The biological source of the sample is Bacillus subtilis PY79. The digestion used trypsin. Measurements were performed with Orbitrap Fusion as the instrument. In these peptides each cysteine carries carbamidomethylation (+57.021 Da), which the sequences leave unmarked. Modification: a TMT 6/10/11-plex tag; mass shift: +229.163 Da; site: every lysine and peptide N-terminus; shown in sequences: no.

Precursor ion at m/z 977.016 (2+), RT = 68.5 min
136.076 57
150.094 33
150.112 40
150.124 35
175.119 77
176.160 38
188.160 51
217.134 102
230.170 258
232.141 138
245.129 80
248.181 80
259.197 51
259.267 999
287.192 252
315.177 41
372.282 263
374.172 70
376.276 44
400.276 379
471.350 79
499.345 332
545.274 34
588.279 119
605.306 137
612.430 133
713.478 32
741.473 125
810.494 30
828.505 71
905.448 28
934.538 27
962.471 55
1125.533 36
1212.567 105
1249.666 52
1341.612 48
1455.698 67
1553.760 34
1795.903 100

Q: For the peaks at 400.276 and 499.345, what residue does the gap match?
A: The gap amounts to 99.069; the matching residue is valine (V) at residue mass 99.068.

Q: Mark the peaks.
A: {"b2": 400.276, "b3": 499.345, "a2": 372.282, "tag ion": 230.170, "b1": 287.192, "y2": 232.141, "y5": 605.306, "b4": 612.430, "b5": 741.473, "y5-NH3": 588.279, "y12": 1212.567, "int. PF-CO": 217.134, "int. PF": 245.129, "a3": 471.350, "y1": 175.119, "b6": 828.505, "int. PFE": 374.172, "imm Y": 136.076, "y10": 962.471, "b11": 1249.666, "a1": 259.197, "y13": 1341.612, "y11": 1125.533, "y15": 1553.760, "a5": 713.478, "b6-H2O": 810.494, "y9": 905.448}

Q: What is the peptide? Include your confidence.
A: GIVIESYGSGGVPFEGR
Match confidence: secure, 99%

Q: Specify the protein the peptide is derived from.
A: L-asparaginase 1 (ansA, P26900), residues 228 to 244.

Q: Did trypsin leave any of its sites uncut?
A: Zero missed sites.